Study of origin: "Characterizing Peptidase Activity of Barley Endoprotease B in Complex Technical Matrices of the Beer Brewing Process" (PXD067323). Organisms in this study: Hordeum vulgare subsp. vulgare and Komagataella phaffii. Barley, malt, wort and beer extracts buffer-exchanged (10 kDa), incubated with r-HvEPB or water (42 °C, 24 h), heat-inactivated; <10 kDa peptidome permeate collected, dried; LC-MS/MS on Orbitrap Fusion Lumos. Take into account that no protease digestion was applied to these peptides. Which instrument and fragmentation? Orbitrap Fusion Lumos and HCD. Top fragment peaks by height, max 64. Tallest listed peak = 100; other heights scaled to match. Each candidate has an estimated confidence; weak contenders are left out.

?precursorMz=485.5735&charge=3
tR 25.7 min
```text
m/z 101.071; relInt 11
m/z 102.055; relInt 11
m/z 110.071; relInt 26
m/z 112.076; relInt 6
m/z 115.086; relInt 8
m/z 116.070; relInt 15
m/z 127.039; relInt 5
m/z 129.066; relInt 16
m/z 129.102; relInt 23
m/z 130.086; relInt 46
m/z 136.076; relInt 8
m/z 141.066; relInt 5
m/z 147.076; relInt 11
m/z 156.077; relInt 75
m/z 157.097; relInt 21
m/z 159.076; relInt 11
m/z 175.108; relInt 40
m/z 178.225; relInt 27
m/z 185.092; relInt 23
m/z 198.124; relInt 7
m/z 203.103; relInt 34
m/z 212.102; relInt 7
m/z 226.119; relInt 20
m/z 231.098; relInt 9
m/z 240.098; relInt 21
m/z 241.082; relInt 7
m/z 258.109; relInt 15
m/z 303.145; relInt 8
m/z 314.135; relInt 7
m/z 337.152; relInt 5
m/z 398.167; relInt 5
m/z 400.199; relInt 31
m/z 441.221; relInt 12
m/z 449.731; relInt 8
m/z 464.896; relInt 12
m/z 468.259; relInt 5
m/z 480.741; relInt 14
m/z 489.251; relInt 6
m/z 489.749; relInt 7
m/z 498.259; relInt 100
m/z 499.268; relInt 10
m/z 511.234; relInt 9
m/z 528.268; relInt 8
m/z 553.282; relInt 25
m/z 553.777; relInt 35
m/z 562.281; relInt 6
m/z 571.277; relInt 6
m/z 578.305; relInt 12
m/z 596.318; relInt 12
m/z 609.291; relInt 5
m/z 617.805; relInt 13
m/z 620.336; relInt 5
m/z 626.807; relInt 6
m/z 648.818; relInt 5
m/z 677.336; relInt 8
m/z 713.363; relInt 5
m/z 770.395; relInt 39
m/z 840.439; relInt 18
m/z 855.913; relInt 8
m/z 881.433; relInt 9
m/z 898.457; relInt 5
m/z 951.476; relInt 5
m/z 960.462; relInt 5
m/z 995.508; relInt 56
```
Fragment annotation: 156.077 is y1+; 303.145 is y2+; 400.199 is y3+; 713.363 is y6+; 770.395 is y7+; 898.457 is y8+; 449.731 is y8++; 995.508 is y9+; 498.259 is y9++; 562.281 is y10++; 626.807 is y11++; 677.336 is y12++; 203.103 is b2+; 528.268 is b10++; 511.234 is y4-NH3+; 881.433 is y8-NH3+; 441.221 is y8-NH3++; 489.749 is y9-NH3++; 553.777 is y10-NH3++; 617.805 is y11-H2O++; 185.092 is b2-H2O+; 314.135 is b3-H2O+; 175.108 is a2+; 198.124 is int(QP-CO); 226.119 is int(QP); 231.098 is int(TE); 240.098 is int(EQ-H2O); 258.109 is int(EQ); 468.259 is int(PQGGK); 596.318 is int(PQGGKQ); 101.071 is immonium Q; 102.055 is immonium E; 110.071 is immonium H
Best match: TTEQPQGGKQPFH (0.99)
Mods: none; Molecular formula: C63H95N19O21; Theoretical neutral mass: 1453.6950 Da; Error: +2.5 ppm; Explained intensity: 65%; Bonds covered: 10 of 12; Order not shown by the fragments: G8-Q10